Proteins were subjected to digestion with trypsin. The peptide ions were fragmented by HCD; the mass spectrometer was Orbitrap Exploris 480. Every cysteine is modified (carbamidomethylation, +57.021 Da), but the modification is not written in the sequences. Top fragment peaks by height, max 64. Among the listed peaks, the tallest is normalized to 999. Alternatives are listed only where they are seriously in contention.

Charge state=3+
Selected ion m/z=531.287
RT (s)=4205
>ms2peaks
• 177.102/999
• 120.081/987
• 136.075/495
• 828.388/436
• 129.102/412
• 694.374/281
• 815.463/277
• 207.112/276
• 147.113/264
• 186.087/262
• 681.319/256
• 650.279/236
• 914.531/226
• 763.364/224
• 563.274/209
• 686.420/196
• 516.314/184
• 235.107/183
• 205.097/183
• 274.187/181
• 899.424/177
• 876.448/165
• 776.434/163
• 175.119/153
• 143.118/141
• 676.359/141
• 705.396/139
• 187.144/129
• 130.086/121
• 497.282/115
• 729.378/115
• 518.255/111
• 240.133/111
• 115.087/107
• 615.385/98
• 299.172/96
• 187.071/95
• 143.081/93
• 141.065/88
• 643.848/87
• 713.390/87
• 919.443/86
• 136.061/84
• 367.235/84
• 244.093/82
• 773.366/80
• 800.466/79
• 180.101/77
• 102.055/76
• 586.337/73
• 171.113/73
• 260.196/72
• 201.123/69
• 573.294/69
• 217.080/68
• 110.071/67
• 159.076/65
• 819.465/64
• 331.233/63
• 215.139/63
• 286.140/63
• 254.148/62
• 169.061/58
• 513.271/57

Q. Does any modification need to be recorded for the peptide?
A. None to report.

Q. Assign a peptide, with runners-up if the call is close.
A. GFTDEKVEAVNAALK
Confidence: 90%

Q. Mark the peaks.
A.
102.06,imm. E
120.08,imm. F
129.10,y1-H2O
130.09,y1-NH3
147.11,y1
177.10,a2
205.10,b2
260.20,y2
331.23,y3
516.31,y5
586.34,y11(2+)
615.39,y6
643.85,y12(2+)
686.42,y7
694.37,y13(2+)
815.46,y8
914.53,y9
Probable second peptide in the scan: YAFYEDVR (2+), giving y1 175.12, b2 235.11, y2 274.19, y4 518.26, y5 681.32, y6 828.39, y7 899.42